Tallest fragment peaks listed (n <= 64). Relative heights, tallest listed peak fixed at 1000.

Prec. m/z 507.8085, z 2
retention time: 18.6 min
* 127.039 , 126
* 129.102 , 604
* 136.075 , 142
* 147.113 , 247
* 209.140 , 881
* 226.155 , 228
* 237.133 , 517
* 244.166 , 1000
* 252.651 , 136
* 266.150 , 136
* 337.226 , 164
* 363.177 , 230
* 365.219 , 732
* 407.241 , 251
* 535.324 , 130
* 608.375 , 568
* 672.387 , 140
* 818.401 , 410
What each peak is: [(147.11, "y1+"), (244.17, "y2+"), (608.38, "y6+"), (237.13, "b2+"), (407.24, "b4+"), (252.65, "b5++"), (672.39, "b7+"), (129.10, "y1-H2O+"), (226.16, "y2-H2O+"), (209.14, "a2+"), (266.15, "int(APP)"), (365.22, "int(VAPP)")]
Best match: HVVAPPAVPK, 0.99
Modified residues: none
Chemical formula: C48H79N13O11
Monoisotopic mass: 1013.6022 Da
Precursor error: +0.2 ppm
Matched intensity: 82%
Cleavages seen: 6 of 9
Neutral mass: 1013.602 Da
Cleavage: one end was not made by the enzyme

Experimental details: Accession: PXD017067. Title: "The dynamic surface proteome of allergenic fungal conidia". Sample conditions: material: resting conidia. Peptides were produced with trypsin as the protease. The experiment used Q Exactive as its mass spectrometer.